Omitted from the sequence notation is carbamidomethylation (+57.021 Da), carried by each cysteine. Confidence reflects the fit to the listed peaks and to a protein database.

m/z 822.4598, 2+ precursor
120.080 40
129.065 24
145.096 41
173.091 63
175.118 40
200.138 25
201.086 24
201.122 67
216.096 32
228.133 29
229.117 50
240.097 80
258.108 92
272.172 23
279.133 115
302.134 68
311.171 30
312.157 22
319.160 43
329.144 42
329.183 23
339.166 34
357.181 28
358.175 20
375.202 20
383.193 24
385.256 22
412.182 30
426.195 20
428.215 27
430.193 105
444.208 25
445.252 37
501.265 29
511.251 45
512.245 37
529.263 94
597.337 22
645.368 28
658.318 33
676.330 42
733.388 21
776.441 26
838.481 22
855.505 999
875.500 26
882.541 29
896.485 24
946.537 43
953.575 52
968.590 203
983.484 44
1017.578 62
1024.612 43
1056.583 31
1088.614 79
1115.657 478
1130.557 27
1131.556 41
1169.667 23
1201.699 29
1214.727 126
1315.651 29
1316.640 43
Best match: TAEQVFIPLTVGGGVR - 0.99
Mods: none
Molecular formula: C74H122N20O22
Error: +0.5 ppm
Explained intensity: 70%
Neutral mass: 1642.905 Da
Order not shown by the fragments: T1-A2, P8-L9, T10-V11, G12-V15
Peak identities: 175.118 (y1); 445.252 (y5); 645.368 (y7); 855.505 (y9); 968.590 (y10); 1115.657 (y11); 1214.727 (y12); 173.091 (b2); 302.134 (b3); 430.193 (b4); 529.263 (b5); 676.330 (b6); 838.481 (y9-NH3); 412.182 (b4-H2O); 511.251 (b5-H2O); 658.318 (b6-H2O); 145.096 (a2); 501.265 (a5); 200.138 (int(QV-CO)); 201.086 (int(AE)); 201.122 (int(TV)); 228.133 (int(QV)); 240.097 (int(EQ-H2O)); 258.108 (int(EQ)); 329.144 (int(AEQ)); 375.202 (int(QVF)); 428.215 (int(AEQV)); 120.080 (imm F)
Probably mixed in: LDSQLAAAVM[Oxidation]GIQAIK [z=2] - 229.117 (b2); 444.208 (b4); 875.500 (y8); 946.537 (y9); 1017.578 (y10); 1088.614 (y11); 1201.699 (y12)

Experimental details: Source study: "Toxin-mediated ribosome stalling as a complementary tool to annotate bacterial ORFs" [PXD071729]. The sample was sourced from Mycobacterium tuberculosis H37Rv. The proteins had been digested by trypsin. Source instrument: Orbitrap Eclipse.